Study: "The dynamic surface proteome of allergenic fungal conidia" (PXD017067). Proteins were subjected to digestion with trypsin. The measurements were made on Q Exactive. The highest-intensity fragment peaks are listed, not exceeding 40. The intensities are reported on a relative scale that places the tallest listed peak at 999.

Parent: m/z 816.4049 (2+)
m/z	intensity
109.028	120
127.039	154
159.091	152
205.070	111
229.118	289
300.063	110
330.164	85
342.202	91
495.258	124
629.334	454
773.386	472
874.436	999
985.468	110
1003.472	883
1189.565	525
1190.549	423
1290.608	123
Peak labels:
- 773.39: y8
- 874.44: y9
- 1189.57: y11
- 1290.61: y12
- 229.12: b2
- 342.20: b3
- 629.33: b5
- 1003.47: b9
- 985.47: b9-H2O
- 330.16: internal DLT
- 159.09: W immonium
Plausible peptides:
* LDLTWETGSPNGVSR | very high, 99%
Formula: C70H110N20O25
Monoisotopic mass: 1630.7951 Da
Precursor mass error: +0.1 ppm
Share of listed intensity explained: 80%
Cleavages seen: 7 of 14
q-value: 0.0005
Protein: Laccase abr2 (abr2, E9RBR0)
Position in protein: 24-38
Neutral mass: 1630.795 Da